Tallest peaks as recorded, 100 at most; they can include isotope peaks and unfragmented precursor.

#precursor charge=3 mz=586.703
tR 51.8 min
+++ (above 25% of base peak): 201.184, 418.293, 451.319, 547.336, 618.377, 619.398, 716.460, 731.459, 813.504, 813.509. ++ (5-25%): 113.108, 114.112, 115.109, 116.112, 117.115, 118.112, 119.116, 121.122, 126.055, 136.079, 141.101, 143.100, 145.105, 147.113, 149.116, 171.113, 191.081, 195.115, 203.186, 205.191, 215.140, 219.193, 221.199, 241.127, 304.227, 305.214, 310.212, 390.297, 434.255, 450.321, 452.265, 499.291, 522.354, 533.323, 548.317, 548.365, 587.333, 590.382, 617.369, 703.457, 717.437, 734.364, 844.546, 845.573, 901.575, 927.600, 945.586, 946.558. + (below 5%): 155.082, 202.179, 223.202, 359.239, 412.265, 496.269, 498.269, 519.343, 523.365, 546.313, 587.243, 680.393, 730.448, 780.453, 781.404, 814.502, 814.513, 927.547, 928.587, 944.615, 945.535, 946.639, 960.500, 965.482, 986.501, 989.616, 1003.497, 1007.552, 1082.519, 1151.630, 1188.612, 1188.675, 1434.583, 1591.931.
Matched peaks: y1 at 451.319, y2 at 522.354, y3 at 619.398, y3^2 at 310.212, y4 at 716.460, y5 at 813.509, b1 at 418.293, b2 at 547.336, b3 at 618.377, b4 at 731.459, b5 at 844.546, b6 at 945.586, a1 at 390.297, a2 at 519.343, a3 at 590.382, internal-IT at 215.140, intact tag at 305.214, reporter at 113.108, reporter at 114.112, reporter at 115.109, reporter at 116.112, reporter at 117.115, reporter at 118.112, reporter at 119.116, reporter at 121.122, y5+i at 814.513
Best hit: [iTRAQ8plex]-LEAIITPPPAK[iTRAQ8plex] [0.99]
Modifications: an iTRAQ 8-plex tag on the N-terminus and an iTRAQ 8-plex tag on K11
Backbone bonds with an ion: 10 of 10
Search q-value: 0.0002
From protein: Core histone macro-H2A.1 (MACROH2A1, O75367)
Residues: 124-134
Stretches of unproven order: none

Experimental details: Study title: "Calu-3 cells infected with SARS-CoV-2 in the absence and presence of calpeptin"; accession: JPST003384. Organism: Homo sapiens. The sample: strain: Calu-3; material: cells. The digest was prepared with trypsin. Data were collected on TripleTOF 5600.